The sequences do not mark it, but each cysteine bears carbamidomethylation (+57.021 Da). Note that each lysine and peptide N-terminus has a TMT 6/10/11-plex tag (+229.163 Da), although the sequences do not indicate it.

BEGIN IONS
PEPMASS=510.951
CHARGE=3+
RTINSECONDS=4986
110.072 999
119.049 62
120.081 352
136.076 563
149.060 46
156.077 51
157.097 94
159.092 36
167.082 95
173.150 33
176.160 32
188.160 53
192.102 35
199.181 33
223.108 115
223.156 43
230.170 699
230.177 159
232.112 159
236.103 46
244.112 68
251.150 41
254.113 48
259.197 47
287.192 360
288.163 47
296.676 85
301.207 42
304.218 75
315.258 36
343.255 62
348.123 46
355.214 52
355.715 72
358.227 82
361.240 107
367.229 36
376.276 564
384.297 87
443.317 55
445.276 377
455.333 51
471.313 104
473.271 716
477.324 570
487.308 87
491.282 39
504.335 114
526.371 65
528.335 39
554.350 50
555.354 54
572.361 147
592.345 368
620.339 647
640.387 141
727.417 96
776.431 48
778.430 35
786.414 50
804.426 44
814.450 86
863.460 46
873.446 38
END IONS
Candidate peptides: {"GWFPSSYTK": 0.99}
Chemical formula: C68[13C]8H109N13[15N]2O18
Cleavages seen: 8 of 8
Source protein: BAR/IMD domain-containing adapter protein 2-like 1 (BAIAP2L1, Q9UHR4)
Location: 390-398
Measured neutral mass: 1529.831 Da
Order not shown by the fragments: none
Fragment annotation:
120.08: imm(F)
136.08: imm(Y)
159.09: imm(W)
230.17: whole tag
259.20: a1
287.19: b1
376.28: y1
445.28: a2
473.27: b2
477.32: y2
592.35: a3
620.34: b3
640.39: y3
727.42: y4
776.43: a5
786.41: b5-H2O
804.43: b5
814.45: y5
873.45: b6-H2O

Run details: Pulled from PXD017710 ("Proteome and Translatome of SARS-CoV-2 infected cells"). Material from Homo sapiens was analysed. The sample: run type: fraction series; material: cells; fraction: 7. Digestion: trypsin. Acquisition: HCD on Q Exactive HF.